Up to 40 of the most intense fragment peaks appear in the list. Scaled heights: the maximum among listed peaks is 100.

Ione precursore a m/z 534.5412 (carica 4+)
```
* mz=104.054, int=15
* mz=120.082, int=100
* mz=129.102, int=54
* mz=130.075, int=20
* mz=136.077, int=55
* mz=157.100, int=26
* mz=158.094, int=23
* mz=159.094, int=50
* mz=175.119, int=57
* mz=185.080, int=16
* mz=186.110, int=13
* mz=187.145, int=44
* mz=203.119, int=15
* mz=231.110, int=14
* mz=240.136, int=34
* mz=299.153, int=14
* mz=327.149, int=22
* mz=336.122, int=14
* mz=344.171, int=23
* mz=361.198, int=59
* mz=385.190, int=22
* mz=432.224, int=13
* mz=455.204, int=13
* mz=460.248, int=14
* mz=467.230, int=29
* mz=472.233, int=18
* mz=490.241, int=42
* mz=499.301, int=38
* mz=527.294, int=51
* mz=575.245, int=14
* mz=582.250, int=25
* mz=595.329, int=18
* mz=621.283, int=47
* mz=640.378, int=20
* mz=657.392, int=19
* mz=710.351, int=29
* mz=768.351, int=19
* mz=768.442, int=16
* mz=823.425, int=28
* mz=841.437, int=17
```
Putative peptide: LARGELQTIGATTLDEYRK (90%)
Modifications: none; Calculated mass: 2134.1382 Da; Precursor mass error: -1.2 ppm; Matched intensity: 27%; Backbone bonds with an ion: 6 of 18; Source protein: ATPases with chaperone activity, ATP-binding subunit (Cgl2678, Q8NMA0); Position in protein: 331-349; Protein's organism: Corynebacterium glutamicum; Measured neutral mass: 2134.136 Da; Order not shown by the fragments: L1-E5, T8-T13, E16-K19
Fragment matches: y4 at 595.329; y5 at 710.351; y6 at 823.425; b5 at 527.294; b6 at 640.378; b7 at 768.442; y1-H2O at 129.102; a5 at 499.301; immonium Y at 136.077

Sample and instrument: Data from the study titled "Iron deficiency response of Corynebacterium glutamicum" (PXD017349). The sample originates from Corynebacterium glutamicum ATCC 13032. Conditions of this sample: strain: ATCC 13032; genotype: wild type; material: cells; medium: glucose minimal medium; time: late exponential phase; treatment: regular iron; dose: 36 µM iron. Peptides were produced with trypsin as the protease. The data come from TripleTOF 6600.